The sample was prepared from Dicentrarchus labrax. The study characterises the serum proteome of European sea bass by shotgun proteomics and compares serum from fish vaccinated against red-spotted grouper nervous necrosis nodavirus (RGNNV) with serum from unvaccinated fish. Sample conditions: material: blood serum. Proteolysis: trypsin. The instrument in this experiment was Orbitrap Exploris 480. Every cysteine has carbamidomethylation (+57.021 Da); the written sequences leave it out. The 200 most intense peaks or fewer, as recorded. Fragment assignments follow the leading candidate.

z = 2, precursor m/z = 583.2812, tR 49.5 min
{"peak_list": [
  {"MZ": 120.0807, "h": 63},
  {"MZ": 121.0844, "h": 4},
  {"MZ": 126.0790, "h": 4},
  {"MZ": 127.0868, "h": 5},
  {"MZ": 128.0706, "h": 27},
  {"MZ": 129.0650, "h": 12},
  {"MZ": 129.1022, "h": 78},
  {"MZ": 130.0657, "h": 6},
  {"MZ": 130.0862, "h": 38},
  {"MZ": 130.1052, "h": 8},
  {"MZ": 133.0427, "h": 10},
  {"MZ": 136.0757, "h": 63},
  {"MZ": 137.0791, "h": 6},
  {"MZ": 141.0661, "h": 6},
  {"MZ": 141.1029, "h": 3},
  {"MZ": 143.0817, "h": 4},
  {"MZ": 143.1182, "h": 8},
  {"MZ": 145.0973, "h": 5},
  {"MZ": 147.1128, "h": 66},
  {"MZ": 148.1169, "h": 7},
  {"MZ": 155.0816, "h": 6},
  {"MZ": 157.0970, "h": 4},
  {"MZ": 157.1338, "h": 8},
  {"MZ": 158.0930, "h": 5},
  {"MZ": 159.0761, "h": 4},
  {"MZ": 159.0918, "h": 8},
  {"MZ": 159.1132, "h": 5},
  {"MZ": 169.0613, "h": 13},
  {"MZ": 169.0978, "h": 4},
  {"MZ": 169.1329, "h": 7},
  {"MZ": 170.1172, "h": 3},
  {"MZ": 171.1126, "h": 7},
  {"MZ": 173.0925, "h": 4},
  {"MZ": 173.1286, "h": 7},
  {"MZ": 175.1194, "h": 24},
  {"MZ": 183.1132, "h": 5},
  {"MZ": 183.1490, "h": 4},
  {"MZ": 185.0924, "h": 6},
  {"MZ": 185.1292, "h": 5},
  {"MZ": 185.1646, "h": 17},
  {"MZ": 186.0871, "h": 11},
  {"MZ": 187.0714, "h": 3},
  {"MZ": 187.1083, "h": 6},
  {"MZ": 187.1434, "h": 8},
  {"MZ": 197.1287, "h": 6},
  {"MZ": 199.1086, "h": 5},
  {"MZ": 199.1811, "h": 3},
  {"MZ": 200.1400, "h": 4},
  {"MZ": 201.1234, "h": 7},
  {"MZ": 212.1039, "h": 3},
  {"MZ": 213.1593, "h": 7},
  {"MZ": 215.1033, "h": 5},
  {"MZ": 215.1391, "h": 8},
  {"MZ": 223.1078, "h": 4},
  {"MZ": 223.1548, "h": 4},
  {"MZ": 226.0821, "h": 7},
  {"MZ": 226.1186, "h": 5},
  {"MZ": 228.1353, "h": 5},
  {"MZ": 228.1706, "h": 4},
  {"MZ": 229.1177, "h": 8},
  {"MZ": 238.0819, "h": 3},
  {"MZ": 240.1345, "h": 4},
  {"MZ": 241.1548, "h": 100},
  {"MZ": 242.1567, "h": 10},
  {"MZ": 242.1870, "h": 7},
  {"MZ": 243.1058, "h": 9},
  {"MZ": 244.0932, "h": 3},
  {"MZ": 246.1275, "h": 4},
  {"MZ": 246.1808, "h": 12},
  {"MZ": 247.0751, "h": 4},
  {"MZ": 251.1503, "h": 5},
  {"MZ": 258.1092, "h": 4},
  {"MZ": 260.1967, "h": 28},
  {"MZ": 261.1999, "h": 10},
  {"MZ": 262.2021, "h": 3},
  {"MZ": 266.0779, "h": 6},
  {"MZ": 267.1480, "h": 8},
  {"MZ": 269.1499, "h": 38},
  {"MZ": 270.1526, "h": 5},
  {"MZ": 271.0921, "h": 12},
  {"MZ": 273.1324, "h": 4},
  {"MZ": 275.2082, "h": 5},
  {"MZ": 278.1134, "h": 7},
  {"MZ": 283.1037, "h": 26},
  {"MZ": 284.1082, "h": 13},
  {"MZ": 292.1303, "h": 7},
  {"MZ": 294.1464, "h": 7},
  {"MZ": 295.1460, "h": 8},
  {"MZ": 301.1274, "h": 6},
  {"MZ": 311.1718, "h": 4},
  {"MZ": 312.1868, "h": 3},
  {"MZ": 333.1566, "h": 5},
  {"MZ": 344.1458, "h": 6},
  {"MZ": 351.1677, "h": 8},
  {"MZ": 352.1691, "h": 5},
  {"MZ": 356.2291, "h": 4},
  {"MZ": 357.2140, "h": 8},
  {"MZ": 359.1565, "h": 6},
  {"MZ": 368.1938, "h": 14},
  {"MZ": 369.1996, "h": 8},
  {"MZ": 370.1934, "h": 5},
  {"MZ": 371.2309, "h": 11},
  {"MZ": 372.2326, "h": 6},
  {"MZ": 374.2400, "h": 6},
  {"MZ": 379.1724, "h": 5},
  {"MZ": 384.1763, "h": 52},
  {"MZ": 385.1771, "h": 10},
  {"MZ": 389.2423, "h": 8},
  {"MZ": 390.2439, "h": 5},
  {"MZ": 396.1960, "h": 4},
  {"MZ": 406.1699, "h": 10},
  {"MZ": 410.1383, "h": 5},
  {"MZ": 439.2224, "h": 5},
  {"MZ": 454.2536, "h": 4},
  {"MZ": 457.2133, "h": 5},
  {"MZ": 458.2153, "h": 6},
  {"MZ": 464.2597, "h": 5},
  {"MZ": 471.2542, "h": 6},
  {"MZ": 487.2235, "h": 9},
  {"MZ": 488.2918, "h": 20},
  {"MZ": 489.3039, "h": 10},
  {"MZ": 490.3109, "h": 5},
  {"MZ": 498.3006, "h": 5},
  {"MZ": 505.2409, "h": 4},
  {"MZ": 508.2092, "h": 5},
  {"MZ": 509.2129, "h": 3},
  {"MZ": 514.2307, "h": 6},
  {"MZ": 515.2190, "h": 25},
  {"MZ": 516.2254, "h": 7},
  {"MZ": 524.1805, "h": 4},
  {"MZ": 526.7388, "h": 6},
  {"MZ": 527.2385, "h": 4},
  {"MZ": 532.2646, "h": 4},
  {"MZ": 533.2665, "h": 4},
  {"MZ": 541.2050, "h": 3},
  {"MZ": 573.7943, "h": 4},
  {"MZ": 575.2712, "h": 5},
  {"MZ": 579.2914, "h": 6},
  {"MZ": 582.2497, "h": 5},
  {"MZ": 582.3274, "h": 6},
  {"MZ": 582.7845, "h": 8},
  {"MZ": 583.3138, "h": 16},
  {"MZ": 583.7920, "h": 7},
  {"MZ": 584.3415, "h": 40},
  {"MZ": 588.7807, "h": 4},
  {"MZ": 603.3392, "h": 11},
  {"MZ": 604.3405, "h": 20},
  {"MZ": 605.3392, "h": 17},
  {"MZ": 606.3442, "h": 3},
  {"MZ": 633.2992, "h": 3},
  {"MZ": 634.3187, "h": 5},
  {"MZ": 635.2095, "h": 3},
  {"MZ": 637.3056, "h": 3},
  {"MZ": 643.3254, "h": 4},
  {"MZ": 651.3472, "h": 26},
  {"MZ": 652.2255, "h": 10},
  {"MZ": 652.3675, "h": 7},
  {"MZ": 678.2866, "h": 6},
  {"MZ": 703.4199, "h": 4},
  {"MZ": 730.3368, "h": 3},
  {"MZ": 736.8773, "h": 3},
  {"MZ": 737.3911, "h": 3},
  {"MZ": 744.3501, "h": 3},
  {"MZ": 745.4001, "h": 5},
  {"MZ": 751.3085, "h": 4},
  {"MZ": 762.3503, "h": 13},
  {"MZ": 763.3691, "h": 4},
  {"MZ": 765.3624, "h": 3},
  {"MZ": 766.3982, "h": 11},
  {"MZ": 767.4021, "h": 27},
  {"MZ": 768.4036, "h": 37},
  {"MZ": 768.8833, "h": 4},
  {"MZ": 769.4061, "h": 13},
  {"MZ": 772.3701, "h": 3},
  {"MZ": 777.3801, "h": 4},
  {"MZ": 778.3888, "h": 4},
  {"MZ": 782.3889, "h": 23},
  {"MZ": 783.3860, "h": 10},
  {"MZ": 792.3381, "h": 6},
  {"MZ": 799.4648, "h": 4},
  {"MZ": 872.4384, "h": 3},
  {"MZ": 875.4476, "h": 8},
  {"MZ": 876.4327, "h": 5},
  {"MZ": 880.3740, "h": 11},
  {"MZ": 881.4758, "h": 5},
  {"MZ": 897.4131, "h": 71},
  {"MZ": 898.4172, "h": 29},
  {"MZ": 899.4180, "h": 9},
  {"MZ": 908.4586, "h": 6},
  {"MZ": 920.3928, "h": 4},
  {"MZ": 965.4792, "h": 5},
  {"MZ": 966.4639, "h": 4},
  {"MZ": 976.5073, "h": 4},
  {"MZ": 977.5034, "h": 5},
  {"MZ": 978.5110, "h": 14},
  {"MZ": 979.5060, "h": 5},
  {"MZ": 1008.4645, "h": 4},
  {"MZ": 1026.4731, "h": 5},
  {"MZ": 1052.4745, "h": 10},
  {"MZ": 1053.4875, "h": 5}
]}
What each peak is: no assignments
Call: no confident match
Neutral mass: 1164.548 Da